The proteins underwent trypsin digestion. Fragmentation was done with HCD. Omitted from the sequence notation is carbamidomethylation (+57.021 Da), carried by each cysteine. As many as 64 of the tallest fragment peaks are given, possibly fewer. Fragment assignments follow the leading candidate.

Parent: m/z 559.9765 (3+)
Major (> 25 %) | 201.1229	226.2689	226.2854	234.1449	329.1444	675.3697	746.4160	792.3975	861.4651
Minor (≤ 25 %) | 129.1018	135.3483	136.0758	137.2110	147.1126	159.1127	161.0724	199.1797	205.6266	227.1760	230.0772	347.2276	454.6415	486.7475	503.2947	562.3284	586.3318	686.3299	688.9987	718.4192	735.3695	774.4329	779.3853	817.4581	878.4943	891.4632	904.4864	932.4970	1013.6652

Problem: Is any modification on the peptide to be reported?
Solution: Modifications to report: none.

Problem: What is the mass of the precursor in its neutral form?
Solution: 1676.908 Da, i.e. (m/z − 1.00728) × 3.

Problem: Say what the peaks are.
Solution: 147.11 y1, 234.14 y2, 347.23 y3, 774.43 y7, 861.47 y8, 932.50 y9, 503.29 b4, 746.42 b7, 817.46 b8, 904.49 b9, 129.10 y1-18, 586.33 b5-18, 718.42 a7, 201.12 IS internal, 230.08 ND internal, 329.14 VND internal

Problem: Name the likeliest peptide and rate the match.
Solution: KLNFTAAASVNDVISK
Confidence: high, 99%